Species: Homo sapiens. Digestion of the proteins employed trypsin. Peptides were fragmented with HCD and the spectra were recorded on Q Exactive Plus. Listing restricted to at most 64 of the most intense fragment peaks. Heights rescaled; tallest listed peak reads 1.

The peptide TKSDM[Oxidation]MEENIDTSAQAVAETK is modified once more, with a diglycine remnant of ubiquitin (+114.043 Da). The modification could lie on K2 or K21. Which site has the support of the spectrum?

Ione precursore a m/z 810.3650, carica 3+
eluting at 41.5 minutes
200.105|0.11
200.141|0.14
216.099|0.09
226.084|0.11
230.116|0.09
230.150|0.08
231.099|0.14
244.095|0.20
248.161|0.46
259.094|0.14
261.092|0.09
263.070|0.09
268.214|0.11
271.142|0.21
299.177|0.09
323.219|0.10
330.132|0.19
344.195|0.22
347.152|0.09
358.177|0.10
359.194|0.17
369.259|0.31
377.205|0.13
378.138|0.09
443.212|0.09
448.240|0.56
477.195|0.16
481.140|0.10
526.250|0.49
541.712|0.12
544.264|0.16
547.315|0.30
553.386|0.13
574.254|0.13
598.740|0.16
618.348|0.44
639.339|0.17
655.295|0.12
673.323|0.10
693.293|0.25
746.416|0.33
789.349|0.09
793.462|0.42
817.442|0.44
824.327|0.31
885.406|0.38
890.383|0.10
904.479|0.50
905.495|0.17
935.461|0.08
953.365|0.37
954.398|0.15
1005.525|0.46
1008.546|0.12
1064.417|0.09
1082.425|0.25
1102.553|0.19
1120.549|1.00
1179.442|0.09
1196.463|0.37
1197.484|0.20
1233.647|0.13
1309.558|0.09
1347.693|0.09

Ion evidence (y4 at 448.240, y9 at 904.479 and y11 at 1120.549) fits K2, not K21. The site is K2, that is, TK[GG]SDM[Oxidation]MEENIDTSAQAVAETK.

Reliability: 95%
Annotated peaks: 1120.549 (y11), 448.240 (y4), 904.479 (y9), 248.161 (y2), 1005.525 (y10), 618.348 (y6), 817.442 (y8), 953.365 (b7), 1196.463 (b9), 746.416 (y7), 824.327 (b6), 547.315 (y5), 693.293 (b5), 1082.425 (b8), 344.195 (b2), 271.142 (int AQA), 244.095 (int EN), 1102.553 (y11-18), 359.194 (y3-18), 477.195 (b7^2), 598.740 (b9^2), 259.094 (int EE), 231.099 (int ET), 1233.647 (y12), 377.205 (y3), 541.712 (b8^2), 200.105 (int AQ), 226.084 (int EN-18), 358.177 (int SAQA), 261.092 (int ME), 1347.693 (y13), 216.099 (int EN-28), 1064.417 (b8-18), 1309.558 (b10), 347.152 (b5^2), 1179.442 (b9-17), 263.070 (int DM[Oxidation]), 230.150 (y2-18)